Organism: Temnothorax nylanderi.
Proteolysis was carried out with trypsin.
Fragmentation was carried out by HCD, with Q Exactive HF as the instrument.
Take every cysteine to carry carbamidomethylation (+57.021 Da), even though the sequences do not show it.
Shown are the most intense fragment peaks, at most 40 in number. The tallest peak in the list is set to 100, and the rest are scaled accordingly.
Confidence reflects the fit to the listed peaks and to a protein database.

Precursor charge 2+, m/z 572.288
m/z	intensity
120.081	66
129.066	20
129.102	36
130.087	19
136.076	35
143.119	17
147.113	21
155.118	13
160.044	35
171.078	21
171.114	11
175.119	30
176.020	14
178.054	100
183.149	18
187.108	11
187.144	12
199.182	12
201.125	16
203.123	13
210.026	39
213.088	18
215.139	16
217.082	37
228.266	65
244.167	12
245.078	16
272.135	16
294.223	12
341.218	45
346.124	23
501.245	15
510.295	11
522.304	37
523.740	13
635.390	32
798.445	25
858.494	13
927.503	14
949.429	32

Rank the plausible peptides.
1) TDEYLIFSR (0.99)

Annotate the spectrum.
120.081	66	imm(F)
129.066	20	?
129.102	36	?
130.087	19	?
136.076	35	imm(Y)
143.119	17	?
147.113	21	?
155.118	13	?
160.044	35	?
171.078	21	?
171.114	11	?
175.119	30	y1+
176.020	14	?
178.054	100	?
183.149	18	?
187.108	11	?
187.144	12	?
199.182	12	?
201.125	16	?
203.123	13	?
210.026	39	?
213.088	18	?
215.139	16	?
217.082	37	b2+
228.266	65	?
244.167	12	?
245.078	16	?
272.135	16	?
294.223	12	?
341.218	45	?
346.124	23	b3+
501.245	15	?
510.295	11	?
522.304	37	y4+
523.740	13	?
635.390	32	y5+
798.445	25	y6+
858.494	13	?
927.503	14	y7+
949.429	32	?